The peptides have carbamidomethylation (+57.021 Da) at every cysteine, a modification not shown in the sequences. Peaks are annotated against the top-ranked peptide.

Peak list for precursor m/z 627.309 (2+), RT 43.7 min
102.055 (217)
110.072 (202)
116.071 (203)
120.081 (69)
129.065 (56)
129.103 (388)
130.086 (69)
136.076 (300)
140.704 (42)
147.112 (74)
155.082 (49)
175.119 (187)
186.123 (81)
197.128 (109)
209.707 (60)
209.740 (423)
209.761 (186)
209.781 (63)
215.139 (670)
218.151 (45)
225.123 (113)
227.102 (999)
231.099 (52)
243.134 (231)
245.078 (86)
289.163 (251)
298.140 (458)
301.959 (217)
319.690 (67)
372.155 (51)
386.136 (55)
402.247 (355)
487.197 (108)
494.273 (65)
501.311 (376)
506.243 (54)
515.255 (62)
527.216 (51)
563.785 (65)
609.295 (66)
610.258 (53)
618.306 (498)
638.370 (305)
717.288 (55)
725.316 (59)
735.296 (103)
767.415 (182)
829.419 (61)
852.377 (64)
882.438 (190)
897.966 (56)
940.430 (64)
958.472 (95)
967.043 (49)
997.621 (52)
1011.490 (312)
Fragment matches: 102.055 is a(1), 110.072 is imm. H, 175.119 is y(1), 215.139 is a(2), 225.123 is b(2)-H2O, 243.134 is b(2), 245.078 is internal ED, 289.163 is y(2), 319.690 is y(5)++, 402.247 is y(3), 487.197 is b(4), 501.311 is y(4), 506.243 is y(8)++, 618.306 is precursor-H2O++, 638.370 is y(5), 735.296 is b(6)-H2O, 767.415 is y(6), 852.377 is b(7), 882.438 is y(7), 1011.490 is y(8)
Candidates:
* ELEDEHVLNR | 0.99
Mods: none
Elemental formula: C52H84N16O20
Calculated mass: 1252.6048 Da
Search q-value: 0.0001
Measured neutral mass: 1252.603 Da
Stretches of unproven order: E1-L2

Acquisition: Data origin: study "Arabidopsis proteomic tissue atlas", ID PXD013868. Sample: Arabidopsis thaliana. Recorded for this sample: strain: Columbia-0; genotype: wild type. The sample was digested using trypsin. Spectra from Q Exactive HF, fragmentation method HCD.